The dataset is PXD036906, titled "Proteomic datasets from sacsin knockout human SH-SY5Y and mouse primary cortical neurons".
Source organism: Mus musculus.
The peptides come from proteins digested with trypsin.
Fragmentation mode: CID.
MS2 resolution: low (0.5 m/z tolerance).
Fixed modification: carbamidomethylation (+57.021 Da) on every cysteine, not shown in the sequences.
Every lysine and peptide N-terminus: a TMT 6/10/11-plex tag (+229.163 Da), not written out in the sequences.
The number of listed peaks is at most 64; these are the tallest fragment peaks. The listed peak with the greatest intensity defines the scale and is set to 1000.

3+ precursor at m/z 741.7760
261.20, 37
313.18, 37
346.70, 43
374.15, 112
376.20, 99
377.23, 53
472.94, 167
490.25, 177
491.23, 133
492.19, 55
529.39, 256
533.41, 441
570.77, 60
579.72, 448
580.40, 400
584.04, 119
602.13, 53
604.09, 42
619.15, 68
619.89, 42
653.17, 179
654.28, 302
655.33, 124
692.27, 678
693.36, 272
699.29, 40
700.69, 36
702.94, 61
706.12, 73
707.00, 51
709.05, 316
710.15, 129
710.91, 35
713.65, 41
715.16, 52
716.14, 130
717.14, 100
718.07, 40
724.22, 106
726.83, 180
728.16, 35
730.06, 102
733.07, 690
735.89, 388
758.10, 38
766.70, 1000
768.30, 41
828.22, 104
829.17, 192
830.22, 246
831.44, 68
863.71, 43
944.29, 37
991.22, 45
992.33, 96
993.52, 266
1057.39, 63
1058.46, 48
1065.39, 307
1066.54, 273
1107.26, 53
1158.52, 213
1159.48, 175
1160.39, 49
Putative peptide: ALSQAMLLTPYLPPPLLR
How sure: 90%
Formula: C102[13C]4H176N23[15N]O25S
Calculated mass: 2222.3064 Da
Error: -0.1 ppm
Share of listed intensity explained: 44%
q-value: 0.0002
Order taken from the database: A1-L7, P10-L12, P13-R18
Annotation: b12(2+) = 766.70; y6 = 692.27; b9(2+) = 579.72; y9(2+) = 533.41; precursor-H2O(3+) = 735.89; y9 = 1065.39; y6 13C = 693.36; b8(2+) = 529.39; b9 = 1158.52; b9 13C = 1159.48; y10(2+) = 584.04; b8 = 1057.39; b9-H2O(2+) = 570.77; b8 13C = 1058.46; y6(2+) = 346.70; b7 = 944.29